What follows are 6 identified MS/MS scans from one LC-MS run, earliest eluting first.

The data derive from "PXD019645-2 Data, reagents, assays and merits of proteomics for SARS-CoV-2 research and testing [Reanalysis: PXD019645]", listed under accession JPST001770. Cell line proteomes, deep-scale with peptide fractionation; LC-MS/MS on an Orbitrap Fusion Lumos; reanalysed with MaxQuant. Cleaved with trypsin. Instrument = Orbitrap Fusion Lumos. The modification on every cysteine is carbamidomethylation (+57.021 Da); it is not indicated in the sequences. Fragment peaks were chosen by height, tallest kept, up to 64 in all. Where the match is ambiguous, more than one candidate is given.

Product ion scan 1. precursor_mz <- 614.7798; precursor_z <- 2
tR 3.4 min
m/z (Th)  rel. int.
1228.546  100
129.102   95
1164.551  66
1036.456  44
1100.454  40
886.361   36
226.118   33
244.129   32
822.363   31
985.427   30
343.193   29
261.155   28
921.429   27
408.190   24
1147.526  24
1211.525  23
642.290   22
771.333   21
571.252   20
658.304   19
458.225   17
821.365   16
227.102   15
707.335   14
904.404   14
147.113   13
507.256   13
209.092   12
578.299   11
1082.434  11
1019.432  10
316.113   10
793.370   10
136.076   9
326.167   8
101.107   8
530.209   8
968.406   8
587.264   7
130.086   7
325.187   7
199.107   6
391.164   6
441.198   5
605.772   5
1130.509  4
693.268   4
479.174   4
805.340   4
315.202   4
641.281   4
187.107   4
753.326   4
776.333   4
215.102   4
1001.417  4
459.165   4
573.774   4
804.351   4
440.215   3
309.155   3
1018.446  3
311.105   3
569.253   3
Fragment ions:
a1 101.107
y1-18 129.102
y1-17 130.086
imm(Y) 136.076
y1 147.113
internal DV-28 187.107
internal DV 215.102
b2-18 226.118
b2-17 227.102
b2 244.129
y2 261.155
internal YM[Oxidation] 311.105
a3 315.202
internal DEA 316.113
b3-18 325.187
b3-17 326.167
b3 343.193
y3-17 391.164
y3 408.190
b4-18 440.215
b4-17 441.198
b4 458.225
internal DEAY 479.174
y4-64 507.256
b5-18 569.253
y4 571.252
b5 587.264
precursor-18^2+ 605.772
b6-17 641.281
y5 642.290
b6 658.304
y6-64 707.335
y6-18 753.326
y6 771.333
a7 793.370
b7 821.365
y7-64 822.363
y7 886.361
b8-64 904.404
y8-64 921.429
b8 968.406
y8 985.427
b9-64 1018.446
y9-64 1036.456
b9 1082.434
y9 1100.454
precursor 1228.546
Candidates:
  KDVDEAYM[Oxidation]NK, 0.99
Mods: oxidation on M8 | Bonds covered: 9 of 9 | Residues the ladder does not order: none

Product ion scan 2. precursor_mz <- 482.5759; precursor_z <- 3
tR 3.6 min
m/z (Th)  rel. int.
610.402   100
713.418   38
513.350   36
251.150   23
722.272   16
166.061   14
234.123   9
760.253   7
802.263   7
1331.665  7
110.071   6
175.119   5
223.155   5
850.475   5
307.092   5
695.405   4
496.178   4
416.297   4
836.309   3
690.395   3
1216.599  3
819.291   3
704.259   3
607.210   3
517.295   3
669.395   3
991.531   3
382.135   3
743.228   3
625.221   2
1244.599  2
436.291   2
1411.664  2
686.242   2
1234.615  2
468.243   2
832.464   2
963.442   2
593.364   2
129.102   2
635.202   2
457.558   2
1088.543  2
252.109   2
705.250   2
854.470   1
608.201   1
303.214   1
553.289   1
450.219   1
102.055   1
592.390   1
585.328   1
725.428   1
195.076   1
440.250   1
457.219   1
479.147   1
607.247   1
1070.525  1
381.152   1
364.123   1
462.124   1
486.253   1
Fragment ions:
imm(E) 102.055
imm(H) 110.071
y1 175.119
b2-17 195.076
internal NH 252.109
y2 303.214
internal HED-18 364.123
internal ENH 381.152
internal HED 382.135
y3 416.297
internal PPLK 436.291
internal NHED 496.178
y4 513.350
y9^2+ 553.289
internal PENHE 607.247
y5 610.402
b6-17 704.259
internal PENHED 722.272
y6 725.428
b7-17 819.291
b7 836.309
y7 854.470
y8 991.531
y9-17 1088.543
y10-18 1216.599
y10 1234.615
y11 1331.665
Candidates:
  NPENHEDPPLKR, 0.99
Mods: none | Bonds covered: 11 of 11 | Residues the ladder does not order: none

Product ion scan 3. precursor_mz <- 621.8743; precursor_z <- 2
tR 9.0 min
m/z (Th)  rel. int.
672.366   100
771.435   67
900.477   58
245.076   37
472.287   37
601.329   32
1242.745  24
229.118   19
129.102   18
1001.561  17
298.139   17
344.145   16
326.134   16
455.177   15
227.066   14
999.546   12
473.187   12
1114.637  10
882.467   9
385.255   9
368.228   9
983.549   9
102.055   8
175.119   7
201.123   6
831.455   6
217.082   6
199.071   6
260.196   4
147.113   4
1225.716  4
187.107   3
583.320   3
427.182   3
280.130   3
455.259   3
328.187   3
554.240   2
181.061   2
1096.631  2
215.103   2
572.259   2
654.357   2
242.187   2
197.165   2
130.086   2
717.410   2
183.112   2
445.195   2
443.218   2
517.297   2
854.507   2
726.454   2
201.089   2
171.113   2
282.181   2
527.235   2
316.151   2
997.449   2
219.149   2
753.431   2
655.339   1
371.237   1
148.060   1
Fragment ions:
imm(E) 102.055
y1-18 129.102
y1-17 130.086
y1 147.113
b2 242.187
y2 260.196
b3-17 282.181
y4 517.297
y6 717.410
b7 726.454
y7 831.455
b8 854.507
b9 983.549
y9 1001.561
b10 1096.631
y10 1114.637
precursor 1242.745
Candidates:
  KLGINSLQELK, 0.90
Mods: none | Bonds covered: 8 of 10 | Residues the ladder does not order: G3-I4, S6-L7

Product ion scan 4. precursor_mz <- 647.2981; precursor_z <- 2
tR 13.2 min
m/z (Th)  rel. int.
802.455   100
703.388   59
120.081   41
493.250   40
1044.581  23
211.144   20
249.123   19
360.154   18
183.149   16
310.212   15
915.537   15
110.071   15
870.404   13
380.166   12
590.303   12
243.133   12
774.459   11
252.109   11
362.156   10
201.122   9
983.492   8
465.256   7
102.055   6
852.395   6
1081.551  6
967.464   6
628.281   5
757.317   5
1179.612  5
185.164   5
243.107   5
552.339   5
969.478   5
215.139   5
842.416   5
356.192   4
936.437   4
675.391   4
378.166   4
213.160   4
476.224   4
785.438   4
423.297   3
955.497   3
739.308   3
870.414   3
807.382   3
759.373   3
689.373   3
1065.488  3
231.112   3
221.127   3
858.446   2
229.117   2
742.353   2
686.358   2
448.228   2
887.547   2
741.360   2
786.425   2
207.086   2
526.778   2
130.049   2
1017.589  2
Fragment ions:
imm(E) 102.055
a2 201.122
b2 229.117
y7 807.382
y8 936.437
y9 1065.488
Candidates:
  DLEESMEEALK, 0.90
Mods: none | Bonds covered: 3 of 10 | Residues the ladder does not order: D1-L2, S5-K11

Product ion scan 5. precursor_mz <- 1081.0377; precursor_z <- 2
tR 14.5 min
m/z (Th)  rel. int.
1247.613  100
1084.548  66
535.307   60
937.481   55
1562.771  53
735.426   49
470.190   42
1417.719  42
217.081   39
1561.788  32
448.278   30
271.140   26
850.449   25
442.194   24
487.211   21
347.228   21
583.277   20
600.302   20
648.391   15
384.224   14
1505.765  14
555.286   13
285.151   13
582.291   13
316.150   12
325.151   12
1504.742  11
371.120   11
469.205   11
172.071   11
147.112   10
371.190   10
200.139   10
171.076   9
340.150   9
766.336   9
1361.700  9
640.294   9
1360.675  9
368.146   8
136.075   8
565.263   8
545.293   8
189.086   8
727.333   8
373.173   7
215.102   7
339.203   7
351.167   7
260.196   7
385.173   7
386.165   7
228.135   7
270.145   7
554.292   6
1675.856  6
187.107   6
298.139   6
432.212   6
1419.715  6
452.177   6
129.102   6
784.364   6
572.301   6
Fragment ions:
y1-18 129.102
imm(Y) 136.075
y1 147.112
internal GN 172.071
internal DV-28 187.107
a2 189.086
internal NL-28 200.139
internal DV 215.102
b2 217.081
internal NL 228.135
y2 260.196
internal VGN 271.140
b3-18 298.139
b3 316.150
y3 347.228
b4 373.173
internal VGNL 384.224
internal DVGN 386.165
y4 448.278
b5-18 469.205
b5-17 470.190
b5 487.211
y5 535.307
a6 572.301
b6-18 582.291
b6 600.302
b7-17 640.294
y6 648.391
y7 735.426
y8 850.449
y9 937.481
y10 1084.548
y11 1247.613
y13 1417.719
y14 1504.742
Candidates:
  TDVGNLGSGIYFSDSLSTSIK, 0.99
Mods: none | Bonds covered: 18 of 20 | Residues the ladder does not order: T1-D2, G9-I10

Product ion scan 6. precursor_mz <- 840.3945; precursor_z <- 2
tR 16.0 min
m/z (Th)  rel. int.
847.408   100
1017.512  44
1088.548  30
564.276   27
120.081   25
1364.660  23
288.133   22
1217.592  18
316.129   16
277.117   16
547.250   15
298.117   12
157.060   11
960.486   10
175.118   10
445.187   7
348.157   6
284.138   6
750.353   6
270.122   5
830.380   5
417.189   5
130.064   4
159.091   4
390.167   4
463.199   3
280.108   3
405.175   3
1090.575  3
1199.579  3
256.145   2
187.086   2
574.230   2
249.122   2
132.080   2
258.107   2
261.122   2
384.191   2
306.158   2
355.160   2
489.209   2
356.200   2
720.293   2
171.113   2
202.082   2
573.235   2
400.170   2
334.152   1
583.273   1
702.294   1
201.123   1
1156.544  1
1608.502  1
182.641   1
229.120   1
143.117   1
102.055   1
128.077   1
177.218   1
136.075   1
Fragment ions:
a1 102.055
imm(F) 120.081
imm(Y) 136.075
internal GL-28 143.117
imm(W) 159.091
internal GL 171.113
y1 175.118
internal FE-28 249.122
internal PW-28 256.145
internal EAG 258.107
internal PY 261.122
internal FE 277.117
internal PW 284.138
a2 288.133
b2-18 298.117
internal WF-28 306.158
b2 316.129
internal WF 334.152
internal FEA 348.157
internal PYE 390.167
internal FEAG 405.175
b3-18 445.187
b3 463.199
y4-17 547.250
y4 564.276
b4-18 574.230
b6 720.293
y5 750.353
y6-17 830.380
y6 847.408
y7 960.486
y8 1017.512
y9 1088.548
y10-18 1199.579
y10 1217.592
y11 1364.660
Candidates:
  EWFEAGLPWPYER, 0.99
Mods: none | Bonds covered: 9 of 12 | Residues the ladder does not order: E1-W2, P10-E12